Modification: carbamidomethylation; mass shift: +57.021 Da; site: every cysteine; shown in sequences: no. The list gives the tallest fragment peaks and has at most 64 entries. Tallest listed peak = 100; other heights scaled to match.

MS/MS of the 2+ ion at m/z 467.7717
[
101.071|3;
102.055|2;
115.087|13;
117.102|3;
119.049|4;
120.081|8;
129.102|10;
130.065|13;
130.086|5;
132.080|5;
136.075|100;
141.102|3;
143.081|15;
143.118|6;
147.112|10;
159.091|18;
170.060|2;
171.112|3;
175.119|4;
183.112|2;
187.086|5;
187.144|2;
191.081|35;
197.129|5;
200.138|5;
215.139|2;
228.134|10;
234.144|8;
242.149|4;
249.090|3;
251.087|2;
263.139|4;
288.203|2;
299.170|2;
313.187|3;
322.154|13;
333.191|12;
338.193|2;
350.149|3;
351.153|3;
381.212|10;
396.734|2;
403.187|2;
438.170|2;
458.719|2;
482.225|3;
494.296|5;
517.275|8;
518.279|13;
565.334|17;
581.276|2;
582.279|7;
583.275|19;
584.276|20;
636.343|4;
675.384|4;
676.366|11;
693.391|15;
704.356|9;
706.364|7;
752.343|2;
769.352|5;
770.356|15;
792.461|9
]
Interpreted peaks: 101.07 [imm. Q], 115.09 [a2], 120.08 [imm. F], 129.10 [y1-18], 130.09 [y1-17], 143.08 [b2], 147.11 [y1], 234.14 [y2], 242.15 [b3], 299.17 [internal AVQ], 313.19 [internal QAL], 338.19 [y6-18^2+], 381.21 [y3], 396.73 [y7^2+], 494.30 [y4], 565.33 [y5], 675.38 [y6-18], 676.37 [y6-17], 693.39 [y6], 792.46 [y7]
Plausible peptides:
* AAVQALFSK (firm)
Modifications: none; Calculated monoisotopic mass: 933.5284 Da; Error: +0.5 ppm; Matched intensity: 28%; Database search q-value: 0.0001; Neutral mass: 933.529 Da

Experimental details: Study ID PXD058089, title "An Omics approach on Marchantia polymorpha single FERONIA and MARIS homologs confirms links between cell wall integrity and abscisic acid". Origin (species): Marchantia polymorpha. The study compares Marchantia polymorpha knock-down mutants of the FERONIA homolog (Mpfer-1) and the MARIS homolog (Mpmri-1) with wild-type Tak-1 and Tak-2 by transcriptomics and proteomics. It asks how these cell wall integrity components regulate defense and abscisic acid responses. Digestion enzyme: trypsin. Instrument = Q Exactive Plus; fragmentation = HCD.